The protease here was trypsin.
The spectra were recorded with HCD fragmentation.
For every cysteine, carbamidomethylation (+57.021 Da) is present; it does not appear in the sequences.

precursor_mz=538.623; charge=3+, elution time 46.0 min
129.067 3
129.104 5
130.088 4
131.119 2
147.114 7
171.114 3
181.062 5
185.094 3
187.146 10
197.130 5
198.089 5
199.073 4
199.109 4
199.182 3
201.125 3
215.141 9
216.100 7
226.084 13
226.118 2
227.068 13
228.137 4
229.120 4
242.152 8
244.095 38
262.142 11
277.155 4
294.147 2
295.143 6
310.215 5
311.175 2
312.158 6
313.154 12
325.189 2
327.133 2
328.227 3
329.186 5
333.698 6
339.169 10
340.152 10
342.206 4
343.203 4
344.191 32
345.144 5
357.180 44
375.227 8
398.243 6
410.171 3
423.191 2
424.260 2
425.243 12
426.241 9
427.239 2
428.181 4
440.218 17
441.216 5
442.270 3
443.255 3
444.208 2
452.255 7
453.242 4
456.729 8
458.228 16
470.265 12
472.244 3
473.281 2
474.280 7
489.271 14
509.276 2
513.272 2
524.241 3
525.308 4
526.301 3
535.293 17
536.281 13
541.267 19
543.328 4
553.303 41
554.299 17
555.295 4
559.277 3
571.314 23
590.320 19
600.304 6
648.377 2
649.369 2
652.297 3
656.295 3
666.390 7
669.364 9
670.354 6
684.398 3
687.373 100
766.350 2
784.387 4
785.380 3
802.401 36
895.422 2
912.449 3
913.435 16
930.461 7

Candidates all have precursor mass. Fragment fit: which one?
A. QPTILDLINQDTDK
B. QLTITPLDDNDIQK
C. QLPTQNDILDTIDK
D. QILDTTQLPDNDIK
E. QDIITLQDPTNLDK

Answer: E
Number of matched b and y ions: 3 for A, 3 for B, 4 for C, 6 for D and 14 for E.

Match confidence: 0.99
Peaks accounted for: {"y1": 147.11, "y2": 262.14, "y3": 375.23, "y4": 489.27, "y5": 590.32, "y6": 687.37, "y6++": 344.19, "y7": 802.40, "y8": 930.46, "b2": 244.10, "b3": 357.18, "b4": 470.27, "b5": 571.31, "b6": 684.40, "y1-H2O": 129.10, "y1-NH3": 130.09, "y4-NH3": 472.24, "y6-H2O": 669.36, "y7-H2O": 784.39, "y7-NH3": 785.38, "y8-H2O": 912.45, "y8-NH3": 913.44, "y8-H2O++": 456.73, "y9-H2O++": 513.27, "b2-H2O": 226.08, "b2-NH3": 227.07, "b3-H2O": 339.17, "b3-NH3": 340.15, "b4-H2O": 452.26, "b4-NH3": 453.24, "b5-H2O": 553.30, "b6-H2O": 666.39, "a2": 216.10, "a3": 329.19, "a4": 442.27, "int(PT-CO)": 171.11, "int(IT-CO)": 187.15, "int(IT-H2O)": 197.13, "int(PT)": 199.11, "int(DI-CO)": 201.13, "int(IT)": 215.14, "int(NL)": 228.14, "int(DI)": 229.12, "int(LQ)": 242.15, "int(PTN-H2O)": 295.14, "int(IIT-H2O)": 310.22, "int(PTN)": 313.15, "int(TLQ-H2O)": 325.19, "int(IIT)": 328.23, "int(DII)": 342.21, "int(TLQ)": 343.20, "int(PTNL)": 426.24, "int(DPTN)": 428.18, "int(DIIT)": 443.26, "int(TLQD)": 458.23, "int(PTNLD)": 541.27}